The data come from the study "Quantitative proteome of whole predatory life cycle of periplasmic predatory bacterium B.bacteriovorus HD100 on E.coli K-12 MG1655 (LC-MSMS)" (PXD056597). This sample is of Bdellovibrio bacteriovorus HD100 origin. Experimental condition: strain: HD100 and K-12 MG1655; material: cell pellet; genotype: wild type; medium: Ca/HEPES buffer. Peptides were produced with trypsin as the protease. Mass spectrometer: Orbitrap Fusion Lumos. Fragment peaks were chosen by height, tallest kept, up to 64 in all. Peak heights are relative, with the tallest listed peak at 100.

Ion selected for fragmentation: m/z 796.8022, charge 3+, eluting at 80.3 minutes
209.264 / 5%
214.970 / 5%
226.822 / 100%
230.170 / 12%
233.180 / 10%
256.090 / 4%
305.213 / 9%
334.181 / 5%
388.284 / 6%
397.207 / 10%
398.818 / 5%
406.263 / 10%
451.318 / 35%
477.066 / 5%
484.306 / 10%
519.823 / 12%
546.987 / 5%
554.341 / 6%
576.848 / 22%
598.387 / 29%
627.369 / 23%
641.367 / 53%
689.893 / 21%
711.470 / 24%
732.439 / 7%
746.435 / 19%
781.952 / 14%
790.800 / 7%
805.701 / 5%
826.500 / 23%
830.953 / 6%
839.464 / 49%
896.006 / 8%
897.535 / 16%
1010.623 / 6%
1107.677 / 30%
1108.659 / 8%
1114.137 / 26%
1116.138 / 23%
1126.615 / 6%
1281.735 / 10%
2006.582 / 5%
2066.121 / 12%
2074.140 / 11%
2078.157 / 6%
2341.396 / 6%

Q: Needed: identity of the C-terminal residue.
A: Lysine, K.

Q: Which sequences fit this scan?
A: [+304.2071]-TK[+304.2071]EANEPLADLFK[+304.2071] [confident]

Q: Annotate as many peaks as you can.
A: 451.32 is y1, 598.39 is y2, 711.47 is y3, 826.50 is y4, 897.54 is y5, 1010.62 is y6, 1107.68 is y7, 554.34 is y7(2+), 406.26 is b1, 484.31 is b3(2+), 519.82 is b4(2+), 576.85 is b5(2+), 1281.74 is b6, 641.37 is b6(2+), 689.89 is b7(2+), 746.44 is b8(2+), 781.95 is b9(2+), 839.46 is b10(2+), 896.01 is b11(2+), 830.95 is b10-NH3(2+), 790.80 is parent-H2O(3+), 397.21 is internal PLAD, 305.21 is cleaved tag

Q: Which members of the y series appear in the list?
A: y1, y2, y3, y4, y5, y6 and y7.

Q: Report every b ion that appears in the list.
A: b1, b3, b4, b5, b6, b7, b8, b9, b10 and b11.